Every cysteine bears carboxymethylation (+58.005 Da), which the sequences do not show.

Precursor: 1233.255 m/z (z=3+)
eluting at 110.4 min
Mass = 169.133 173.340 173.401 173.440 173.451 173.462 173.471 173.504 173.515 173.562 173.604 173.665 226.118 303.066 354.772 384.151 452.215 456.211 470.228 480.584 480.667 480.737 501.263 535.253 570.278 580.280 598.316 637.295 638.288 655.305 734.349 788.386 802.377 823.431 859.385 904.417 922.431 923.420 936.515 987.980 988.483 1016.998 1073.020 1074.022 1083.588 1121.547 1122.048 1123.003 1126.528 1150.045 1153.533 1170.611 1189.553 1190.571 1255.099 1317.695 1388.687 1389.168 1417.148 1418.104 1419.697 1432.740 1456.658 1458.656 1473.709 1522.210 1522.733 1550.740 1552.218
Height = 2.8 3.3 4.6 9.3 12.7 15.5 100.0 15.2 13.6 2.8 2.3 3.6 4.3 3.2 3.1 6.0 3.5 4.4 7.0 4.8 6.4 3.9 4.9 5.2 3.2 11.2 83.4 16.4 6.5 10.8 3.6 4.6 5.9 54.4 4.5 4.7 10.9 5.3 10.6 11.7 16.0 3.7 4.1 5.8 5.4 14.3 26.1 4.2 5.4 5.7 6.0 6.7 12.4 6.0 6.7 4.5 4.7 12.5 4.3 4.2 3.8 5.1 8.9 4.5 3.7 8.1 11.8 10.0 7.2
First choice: TGDAGPVGPP[+15.9949]GPP[+15.9949]GP[+15.9949]PGPP[+15.9949]GPPSGGFDFSFLPQPPQEK, 20% or TGDAGPVGPP[+15.9949]GP[+15.9949]PGPP[+15.9949]GPP[+15.9949]GPPSGGFDFSFLPQPPQEK, 20%
Explained peaks, assuming the first: PQ internal at 226.12; b5-H2O at 384.15; PPQE internal at 452.22; y4 at 501.26; PP[+15.9949]GPP[+15.9949]G internal at 535.25; b7-H2O at 580.28; y5 at 598.32; b8-H2O at 637.30; b8 at 655.31; b9-H2O at 734.35; y7 at 823.43; b11-H2O at 904.42; b11 at 922.43; y8 at 936.52; y18²⁺ at 987.98; y18²⁺ isotope at 988.48; y20²⁺ at 1073.02; y9 at 1083.59; y21²⁺ at 1121.55; y21²⁺ isotope at 1122.05; y22²⁺ at 1150.05; y10 at 1170.61; b14 at 1189.55; y24²⁺ at 1255.10; y11 at 1317.70; y27²⁺ at 1388.69; b17 at 1456.66; y29²⁺ at 1473.71; y30²⁺ at 1522.21; y31²⁺ at 1550.74

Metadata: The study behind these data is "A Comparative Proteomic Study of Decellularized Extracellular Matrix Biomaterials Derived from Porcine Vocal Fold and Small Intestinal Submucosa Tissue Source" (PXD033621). Species of origin: Sus scrofa. Protease used: trypsin. What were the spectra measured on? Orbitrap Fusion.